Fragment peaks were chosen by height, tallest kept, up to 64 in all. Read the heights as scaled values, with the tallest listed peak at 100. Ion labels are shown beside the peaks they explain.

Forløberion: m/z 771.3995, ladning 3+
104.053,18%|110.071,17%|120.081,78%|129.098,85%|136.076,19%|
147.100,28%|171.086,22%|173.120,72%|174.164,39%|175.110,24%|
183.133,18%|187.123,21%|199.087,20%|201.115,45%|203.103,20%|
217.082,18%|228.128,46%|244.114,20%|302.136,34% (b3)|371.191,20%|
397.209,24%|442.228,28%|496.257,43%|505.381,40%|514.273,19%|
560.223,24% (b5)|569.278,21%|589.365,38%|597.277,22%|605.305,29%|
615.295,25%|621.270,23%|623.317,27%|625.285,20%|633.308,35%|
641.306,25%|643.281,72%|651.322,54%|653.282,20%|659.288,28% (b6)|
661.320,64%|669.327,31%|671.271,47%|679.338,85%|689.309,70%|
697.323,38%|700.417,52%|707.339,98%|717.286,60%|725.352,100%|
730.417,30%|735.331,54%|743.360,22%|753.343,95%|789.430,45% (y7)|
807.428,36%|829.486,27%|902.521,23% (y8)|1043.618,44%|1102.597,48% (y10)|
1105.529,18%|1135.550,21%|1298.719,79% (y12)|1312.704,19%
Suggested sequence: SDVEEVQQVPVAELTIEDALK (prob. 90%)
Monoisotopic mass: 2311.1795 Da; Precursor mass error: -1.2 ppm; Measured neutral mass: 2311.177 Da

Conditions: Digestion was done with trypsin.